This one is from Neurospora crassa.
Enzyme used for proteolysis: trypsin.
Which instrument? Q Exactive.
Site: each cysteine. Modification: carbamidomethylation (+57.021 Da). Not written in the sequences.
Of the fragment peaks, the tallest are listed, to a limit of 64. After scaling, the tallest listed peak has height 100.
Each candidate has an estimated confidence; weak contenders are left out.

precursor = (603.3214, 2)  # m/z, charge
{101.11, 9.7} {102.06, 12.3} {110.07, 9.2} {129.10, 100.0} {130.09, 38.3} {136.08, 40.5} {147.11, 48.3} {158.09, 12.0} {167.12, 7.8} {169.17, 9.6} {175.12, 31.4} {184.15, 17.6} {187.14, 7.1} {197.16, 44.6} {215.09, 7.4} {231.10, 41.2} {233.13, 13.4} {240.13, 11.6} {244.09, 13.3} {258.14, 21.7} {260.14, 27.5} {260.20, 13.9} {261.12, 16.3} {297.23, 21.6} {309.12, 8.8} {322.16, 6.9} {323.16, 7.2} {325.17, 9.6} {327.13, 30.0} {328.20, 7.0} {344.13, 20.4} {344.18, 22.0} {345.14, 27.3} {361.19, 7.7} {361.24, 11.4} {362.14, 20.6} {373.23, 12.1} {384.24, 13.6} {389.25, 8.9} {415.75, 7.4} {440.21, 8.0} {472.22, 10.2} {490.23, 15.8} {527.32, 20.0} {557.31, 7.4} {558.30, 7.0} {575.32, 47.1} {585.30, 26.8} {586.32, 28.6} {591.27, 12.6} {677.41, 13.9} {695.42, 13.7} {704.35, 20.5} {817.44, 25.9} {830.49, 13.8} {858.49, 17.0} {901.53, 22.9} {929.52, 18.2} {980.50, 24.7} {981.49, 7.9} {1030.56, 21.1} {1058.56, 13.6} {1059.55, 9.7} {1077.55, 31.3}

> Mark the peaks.
Y immonium: 136.08
y1: 175.12
y8: 1077.55
y6: 817.44
y7: 980.50
y5: 704.35
y4: 591.27
y1-NH3: 158.09
a1: 101.11

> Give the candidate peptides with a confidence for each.
1) KPYLIQQCR, probability 90%